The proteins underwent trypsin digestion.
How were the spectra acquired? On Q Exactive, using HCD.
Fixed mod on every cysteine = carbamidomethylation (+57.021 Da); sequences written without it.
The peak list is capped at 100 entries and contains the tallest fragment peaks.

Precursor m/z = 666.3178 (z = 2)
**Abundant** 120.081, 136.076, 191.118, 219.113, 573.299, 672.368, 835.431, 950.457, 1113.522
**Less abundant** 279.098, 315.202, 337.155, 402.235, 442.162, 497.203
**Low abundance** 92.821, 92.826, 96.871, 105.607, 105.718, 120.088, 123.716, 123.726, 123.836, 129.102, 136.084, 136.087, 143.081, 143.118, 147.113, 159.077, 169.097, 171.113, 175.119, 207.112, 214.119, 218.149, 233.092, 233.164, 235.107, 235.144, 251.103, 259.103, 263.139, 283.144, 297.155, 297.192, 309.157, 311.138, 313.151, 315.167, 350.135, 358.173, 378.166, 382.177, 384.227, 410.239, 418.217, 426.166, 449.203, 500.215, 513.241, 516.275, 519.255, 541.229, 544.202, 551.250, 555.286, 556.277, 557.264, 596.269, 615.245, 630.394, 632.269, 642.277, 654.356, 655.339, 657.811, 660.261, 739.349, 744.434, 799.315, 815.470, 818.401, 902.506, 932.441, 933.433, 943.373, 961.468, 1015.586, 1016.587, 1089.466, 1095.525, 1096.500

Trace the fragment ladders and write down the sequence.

The precursor m/z of 666.3178 at charge 2+ translates to a neutral mass of 1330.621 Da.

Starting from water plus a proton (19.018), the y series reads from the C-terminus:
y1 147.113: +128.095 = K
y2 218.149: +71.036 = A
y3 315.202: +97.053 = P
y4 402.235: +87.033 = S
y5 516.275: +114.040 = N
y6 573.299: +57.024 = G
y7 672.368: +99.069 = V
y8 835.431: +163.063 = Y
y9 950.457: +115.026 = D
y10 1113.522: +163.065 = Y
MH+ exceeds the last y ion by 218.11, corresponding to possibly A + F (order not shown)

b series | from N-terminus | start H+ (1.007):
b2 219.113: +218.106 = possibly A + F (order not shown)
b3 382.177: +163.064 = Y
b4 497.203: +115.026 = D
b5 660.261: +163.058 = Y

From these steps alone: <gap 218.106>YDYVGNSPAK.

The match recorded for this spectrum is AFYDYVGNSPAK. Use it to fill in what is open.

AF weighs 218.106, for the gap of 218.106.
Total: 1330.619 Da calculated, 1330.621 Da from the precursor.

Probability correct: 0.99
Peak identities: 120.081 (imm F) | 129.102 (y(1)-H2O+) | 136.076 (imm Y) | 147.113 (y(1)+) | 169.097 (internal PA) | 191.118 (a(2)+) | 218.149 (y(2)+) | 219.113 (b(2)+) | 235.144 (internal YV-CO) | 251.103 (internal YD-CO) | 259.103 (internal GNS) | 263.139 (internal YV) | 279.098 (internal YD) | 283.144 (internal FY-CO) | 297.192 (y(3)-H2O+) | 311.138 (internal FY) | 315.202 (y(3)+) | 358.173 (internal VGNS) | 378.166 (internal DYV) | 382.177 (b(3)+) | 384.227 (y(4)-H2O+) | 402.235 (y(4)+) | 418.217 (y(8)++) | 426.166 (internal FYD) | 442.162 (internal YDY) | 497.203 (b(4)+) | 516.275 (y(5)+) | 541.229 (internal YDYV) | 555.286 (y(6)-H2O+) | 556.277 (y(6)-NH3+) | 557.264 (y(10)++) | 573.299 (y(6)+) | 632.269 (a(5)+) | 654.356 (y(7)-H2O+) | 655.339 (y(7)-NH3+) | 660.261 (b(5)+) | 672.368 (y(7)+) | 818.401 (y(8)-NH3+) | 835.431 (y(8)+) | 932.441 (y(9)-H2O+) | 933.433 (y(9)-NH3+) | 950.457 (y(9)+) | 1096.500 (y(10)-NH3+) | 1113.522 (y(10)+)